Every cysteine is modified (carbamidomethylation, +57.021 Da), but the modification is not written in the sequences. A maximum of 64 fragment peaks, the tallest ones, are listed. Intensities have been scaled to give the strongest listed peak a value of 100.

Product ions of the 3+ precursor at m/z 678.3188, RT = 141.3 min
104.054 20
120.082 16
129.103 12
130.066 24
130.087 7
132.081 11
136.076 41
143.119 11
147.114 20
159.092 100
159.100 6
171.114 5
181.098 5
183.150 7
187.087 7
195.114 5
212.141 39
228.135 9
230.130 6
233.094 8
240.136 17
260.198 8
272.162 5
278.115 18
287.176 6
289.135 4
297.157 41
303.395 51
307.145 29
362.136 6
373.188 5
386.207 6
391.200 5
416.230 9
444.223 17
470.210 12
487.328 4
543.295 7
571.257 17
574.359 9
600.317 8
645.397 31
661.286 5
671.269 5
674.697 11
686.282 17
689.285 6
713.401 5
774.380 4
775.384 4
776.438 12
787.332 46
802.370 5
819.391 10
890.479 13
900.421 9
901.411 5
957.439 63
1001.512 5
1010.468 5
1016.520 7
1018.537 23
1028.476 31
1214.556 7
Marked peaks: 129.103 (y1-H2O), 130.087 (y1-NH3), 136.076 (imm(Y)), 143.119 (int. GL-CO), 147.114 (y1), 159.092 (imm(W)), 171.114 (int. GL), 228.135 (int. NL), 272.162 (int. GLT), 278.115 (b2), 289.135 (y2-H2O), 307.145 (y2), 373.188 (b3-H2O), 391.200 (b3), 470.210 (y3), 571.257 (y4), 686.282 (y5), 689.285 (b6-NH3), 787.332 (y6), 802.370 (b7-NH3), 819.391 (b7), 900.421 (y7), 957.439 (y8), 1010.468 (y9-H2O), 1028.476 (y9), 1214.556 (y10)
Shortlist:
1) YNLEDALWAGLTDTYCK, probability 0.99
PTMs: only the fixed ones
Monoisotopic mass: 2031.9248 Da
Precursor error: +4.8 ppm
Backbone bonds with an ion: 12 of 16
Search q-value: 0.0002
Protein: HL08109p (Acaa, Q9VL70)
Observed mass: 2031.935 Da
Order not shown by the fragments: Y1-N2, E4-L7

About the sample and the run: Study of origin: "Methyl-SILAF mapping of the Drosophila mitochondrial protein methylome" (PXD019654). The sample originates from Drosophila melanogaster. Proteins were proteolysed with trypsin. The method of fragmentation was HCD.